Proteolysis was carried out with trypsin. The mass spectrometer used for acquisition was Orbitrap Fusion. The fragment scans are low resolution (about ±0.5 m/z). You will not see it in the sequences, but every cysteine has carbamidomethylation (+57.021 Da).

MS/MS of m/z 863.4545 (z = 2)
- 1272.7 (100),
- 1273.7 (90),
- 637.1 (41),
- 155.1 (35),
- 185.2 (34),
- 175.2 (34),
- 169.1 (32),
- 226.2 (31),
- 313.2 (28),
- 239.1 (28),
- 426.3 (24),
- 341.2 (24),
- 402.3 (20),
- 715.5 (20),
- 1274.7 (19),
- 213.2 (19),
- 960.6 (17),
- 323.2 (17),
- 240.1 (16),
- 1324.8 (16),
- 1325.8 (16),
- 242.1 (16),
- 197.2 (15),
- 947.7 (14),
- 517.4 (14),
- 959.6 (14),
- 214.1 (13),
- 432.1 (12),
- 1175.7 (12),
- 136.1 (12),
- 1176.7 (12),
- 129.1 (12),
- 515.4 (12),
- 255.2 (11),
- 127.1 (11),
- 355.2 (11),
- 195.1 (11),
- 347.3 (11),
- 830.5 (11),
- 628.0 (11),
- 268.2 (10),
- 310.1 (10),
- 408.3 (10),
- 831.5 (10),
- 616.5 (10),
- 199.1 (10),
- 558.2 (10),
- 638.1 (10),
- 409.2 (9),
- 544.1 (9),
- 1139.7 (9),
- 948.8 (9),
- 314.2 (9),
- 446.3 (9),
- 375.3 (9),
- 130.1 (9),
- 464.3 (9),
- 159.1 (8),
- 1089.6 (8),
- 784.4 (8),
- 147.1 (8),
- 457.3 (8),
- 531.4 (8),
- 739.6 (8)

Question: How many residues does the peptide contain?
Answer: The peptide has 17 residues.

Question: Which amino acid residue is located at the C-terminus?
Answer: R = arginine.

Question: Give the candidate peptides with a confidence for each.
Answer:
1. LSGPVPSEEDVVAVATR, 99%

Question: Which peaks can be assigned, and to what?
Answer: y1 (175.2), y3 (347.3), y4 (446.3), y5 (517.4), y6 (616.5), y7 (715.5), y8 (830.5), y9 (959.6), y11 (1175.7), y12 (1272.7), y12 2+ (637.1), b4 (355.2), a5 (426.3), y12 13C (1273.7)